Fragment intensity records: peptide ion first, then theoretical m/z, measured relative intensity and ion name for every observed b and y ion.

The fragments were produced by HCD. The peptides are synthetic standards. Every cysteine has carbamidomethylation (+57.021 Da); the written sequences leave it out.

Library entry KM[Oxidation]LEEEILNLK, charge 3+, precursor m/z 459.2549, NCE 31
147.11   17 y1;
195.11   6 b3 2+;
244.17   2 y4 2+;
259.64   1 b4 2+;
260.20   23 y2;
276.14   7 b2;
300.71   8 y5 2+;
324.16   2 b5 2+;
374.24   38 y3;
389.22   15 b3;
487.32   100 y4;
518.26   21 b4;
600.41   42 y5;
647.31   26 b5;
729.45   15 y6;
776.35   34 b6;
858.49   2 y7;
889.43   6 b7

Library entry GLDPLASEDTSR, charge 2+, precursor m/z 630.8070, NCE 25
171.11   10 b2;
175.12   1 y1;
262.15   1 y2;
286.14   13 b3;
363.20   2 y3;
383.19   4 b4;
439.71   1 y8 2+;
478.23   3 y4;
488.24   100 y9 2+;
496.28   4 b5;
545.75   23 y10 2+;
567.31   10 b6;
602.30   1 y11 2+;
607.27   5 y5;
654.35   2 b7;
694.30   25 y6;
765.34   25 y7;
783.39   1 b8;
878.42   6 y8;
898.42   1 b9;
975.47   23 y9;
999.46   1 b10;
1086.49   1 b11;
1090.50   7 y10

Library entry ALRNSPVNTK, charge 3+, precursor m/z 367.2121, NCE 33
147.11   55 y1;
171.12   1 b3 2+;
185.13   10 b2;
228.14   2 b4 2+;
248.16   80 y2;
271.66   9 b5 2+;
279.67   32 y5 2+;
320.18   12 b6 2+;
341.23   33 b3;
362.20   100 y3;
380.20   1 y7 2+;
455.27   54 b4;
458.25   14 y8 2+;
461.27   68 y4;
514.80   15 y9 2+;
542.30   100 b5;
558.32   56 y5;
645.36   2 y6;
738.43   2 b7;
759.40   2 y7

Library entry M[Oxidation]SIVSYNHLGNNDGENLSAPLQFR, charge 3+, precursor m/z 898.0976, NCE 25
175.12   10 y1;
235.07   45 b2;
322.19   7 y2;
330.70   11 y5 2+;
348.16   64 b3;
447.23   19 b4;
450.25   6 y3;
474.72   3 b8 2+;
660.38   71 y5;
730.86   3 y13 2+;
731.42   35 y6;
818.45   100 y7;
824.36   9 b15 2+;
881.38   21 b16 2+;
931.54   21 y8;
937.92   26 b17 2+;
941.46   7 y17 2+;
981.44   4 b18 2+;
998.49   5 y18 2+;
1045.58   20 y9;
1080.02   9 y19 2+;
1118.53   5 b10;
1123.53   36 y20 2+;
1173.07   35 y21 2+;
1229.61   7 y22 2+;
1231.64   10 y11